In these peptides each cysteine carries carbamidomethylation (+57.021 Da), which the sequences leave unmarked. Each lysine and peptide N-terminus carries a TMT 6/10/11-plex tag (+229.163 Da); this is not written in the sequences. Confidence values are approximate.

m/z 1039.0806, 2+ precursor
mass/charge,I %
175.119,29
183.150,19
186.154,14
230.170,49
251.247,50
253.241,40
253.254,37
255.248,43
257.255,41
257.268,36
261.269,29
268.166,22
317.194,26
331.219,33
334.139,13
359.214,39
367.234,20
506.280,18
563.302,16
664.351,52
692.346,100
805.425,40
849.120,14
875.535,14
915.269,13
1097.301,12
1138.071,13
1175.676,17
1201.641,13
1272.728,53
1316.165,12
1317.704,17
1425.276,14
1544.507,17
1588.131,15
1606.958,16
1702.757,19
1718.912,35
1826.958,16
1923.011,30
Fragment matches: 175.119 y(1)+ +R, 317.194 y(3)+ +AA, 1175.676 y(11)+, 1272.728 y(12)+ +P, 359.214 b(1)+ +E, 506.280 b(2)+ +F, 563.302 b(3)+ +G, 692.346 b(4)+ +E, 805.425 b(5)+ +L, 331.219 a(1)+, 664.351 a(4)+, 268.166 int. PLG, 334.139 int. FGE, 367.234 int. PLGV, 230.170 tag ion
Peptide matches:
- EFGELPLGVLALYEAAR, secure, 99%
PTMs: only the fixed ones
Chemical formula: C94[13C]4H154N21[15N]O27
Error: +0.4 ppm
Source protein: protein-tyrosine-phosphatase (MGAL_10B063525, A0A8B6HSU3)
Measured neutral mass: 2076.147 Da

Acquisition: Origin (species): Mytilus galloprovincialis. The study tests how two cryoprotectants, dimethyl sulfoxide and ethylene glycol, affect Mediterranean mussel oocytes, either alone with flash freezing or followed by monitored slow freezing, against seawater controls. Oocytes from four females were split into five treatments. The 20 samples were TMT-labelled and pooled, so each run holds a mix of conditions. Protein digestion was performed with trypsin. Recorded on LTQ Orbitrap Elite.